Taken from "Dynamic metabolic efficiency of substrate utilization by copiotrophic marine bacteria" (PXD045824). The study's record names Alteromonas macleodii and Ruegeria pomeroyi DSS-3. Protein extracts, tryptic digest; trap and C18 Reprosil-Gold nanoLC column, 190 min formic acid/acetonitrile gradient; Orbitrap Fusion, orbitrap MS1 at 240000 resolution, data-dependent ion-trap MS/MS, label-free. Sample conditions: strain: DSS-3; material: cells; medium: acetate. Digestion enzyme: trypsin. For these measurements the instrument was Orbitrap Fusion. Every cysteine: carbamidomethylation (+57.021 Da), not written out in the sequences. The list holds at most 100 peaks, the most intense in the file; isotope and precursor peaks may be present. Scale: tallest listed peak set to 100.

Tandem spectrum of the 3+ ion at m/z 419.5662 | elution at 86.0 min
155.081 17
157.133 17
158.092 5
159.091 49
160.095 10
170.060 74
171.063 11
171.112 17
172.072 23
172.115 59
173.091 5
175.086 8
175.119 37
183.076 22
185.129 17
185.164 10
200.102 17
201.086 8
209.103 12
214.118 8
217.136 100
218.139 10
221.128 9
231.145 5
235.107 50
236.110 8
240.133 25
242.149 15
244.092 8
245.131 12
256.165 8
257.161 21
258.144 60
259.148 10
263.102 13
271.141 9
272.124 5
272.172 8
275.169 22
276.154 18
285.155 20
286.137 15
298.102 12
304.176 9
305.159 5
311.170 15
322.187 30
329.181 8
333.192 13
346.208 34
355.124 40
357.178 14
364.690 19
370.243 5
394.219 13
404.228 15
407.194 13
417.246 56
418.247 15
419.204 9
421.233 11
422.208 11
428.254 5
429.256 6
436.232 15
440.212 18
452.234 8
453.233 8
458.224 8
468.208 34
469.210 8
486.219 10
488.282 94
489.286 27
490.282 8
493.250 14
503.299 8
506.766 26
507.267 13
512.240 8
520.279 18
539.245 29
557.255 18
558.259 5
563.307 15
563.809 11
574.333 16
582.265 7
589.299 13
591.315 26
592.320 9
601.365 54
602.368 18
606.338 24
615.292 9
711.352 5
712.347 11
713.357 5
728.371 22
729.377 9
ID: EADGLAVLAAAQK - 99%
Calculated monoisotopic mass: 1255.6772 Da | Mass error: -0.4 ppm | Backbone bonds with an ion: 8 of 12 | From protein: NADH-quinone oxidoreductase (nuoG, Q5LPS5) | Position in protein: 455-467 | Taxon: Ruegeria pomeroyi | Observed mass: 1255.677 Da
Interpreted peaks:
* 275.169 = y2
* 346.208 = y3
* 417.246 = y4
* 488.282 = y5
* 601.365 = y6
* 201.086 = b2
* 486.219 = b5
* 557.255 = b6
* 257.161 = y2-H2O
* 258.144 = y2-NH3
* 329.181 = y3-NH3
* 183.076 = b2-H2O
* 298.102 = b3-H2O
* 355.124 = b4-H2O
* 468.208 = b5-H2O
* 539.245 = b6-H2O
* 173.091 = a2
* 458.224 = a5
* 214.118 = internal-AAA
* 242.149 = internal-GLA
* 244.092 = internal-ADG
* 256.165 = internal-LAA
* 271.141 = internal-AAQ
* 286.137 = internal-DGL
* 357.178 = internal-ADGL
* 259.148 = y2-NH3 iso1
* 418.247 = y4 iso1
* 469.210 = b5-H2O iso1
* 489.286 = y5 iso1
* 558.259 = b6 iso1
* 602.368 = y6 iso1
Likely co-fragmented peptide: MLGNLHALMEK/3 at m/z 419.55, with b2 245.131, y2 276.154, y3 407.194, y4 520.279, y5 591.315, y6 728.371